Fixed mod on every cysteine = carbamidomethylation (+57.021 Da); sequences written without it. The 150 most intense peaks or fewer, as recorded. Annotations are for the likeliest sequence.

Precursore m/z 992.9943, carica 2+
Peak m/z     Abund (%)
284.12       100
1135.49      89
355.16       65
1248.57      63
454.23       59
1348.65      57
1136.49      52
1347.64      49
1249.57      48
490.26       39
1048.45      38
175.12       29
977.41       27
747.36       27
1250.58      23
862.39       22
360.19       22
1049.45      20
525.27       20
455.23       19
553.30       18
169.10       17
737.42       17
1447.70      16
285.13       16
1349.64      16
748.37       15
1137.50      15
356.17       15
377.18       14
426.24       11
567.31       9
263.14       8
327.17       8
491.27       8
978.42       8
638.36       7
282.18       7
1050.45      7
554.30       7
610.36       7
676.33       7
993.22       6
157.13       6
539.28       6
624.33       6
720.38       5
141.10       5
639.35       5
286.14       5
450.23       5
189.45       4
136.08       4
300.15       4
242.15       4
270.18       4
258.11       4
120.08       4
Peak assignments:
175.12 y1 +R
377.18 y3 +SD
490.26 y4 +L
676.33 y6 +AD
747.36 y7 +A
862.39 y8 +D
1048.45 y10 +AD
1135.49 y11 +S
1248.57 y12 +L
1347.64 y13 +V
282.18 b3 +ALP
539.28 b6 +ADA
638.36 b7 +V
737.42 b8 +V
450.23 b5-H2O
157.13 a2
610.36 a7
141.10 int PA-CO
169.10 int PA
258.11 int ADA
270.18 int AVV
284.12 int PAD
286.14 int DAV
300.15 int ADL
355.16 int PADA
454.23 int PADAV
553.30 int PADAVV
285.13 int PAD isotope
356.17 int PADA isotope
455.23 int PADAV isotope
491.27 y4 isotope
554.30 int PADAVV isotope
639.35 b7 isotope
748.37 y7 isotope
1049.45 y10 isotope
1050.45 y10 2nd isotope
1136.49 y11 isotope
1137.50 y11 2nd isotope
1249.57 y12 isotope
1250.58 y12 2nd isotope
1348.65 y13 isotope
1349.64 y13 2nd isotope
Proposed peptide: ALPADAVVLSADDAADLSDR (almost certain)
PTMs: none
Explained intensity: 86%
Precursor neutral mass: 1983.974 Da

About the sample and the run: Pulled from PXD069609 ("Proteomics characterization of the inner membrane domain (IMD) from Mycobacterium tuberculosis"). Species of origin: Mycobacterium tuberculosis TBR27. Membrane domains of Mycobacterium tuberculosis were separated by sucrose density gradient into the inner membrane domain (IMD) and the conventional plasma membrane-cell wall fraction (PM-CW). Proteomes were compared in biological triplicates. A separate IP experiment used PyrD-HA to purify IMD vesicles, with wild-type as negative control. Conditions of this sample: material: inner membrane domain fraction; medium: Middlebrook 7H9 with OADC. Proteolysis was carried out with trypsin. Acquisition was done on Q Exactive.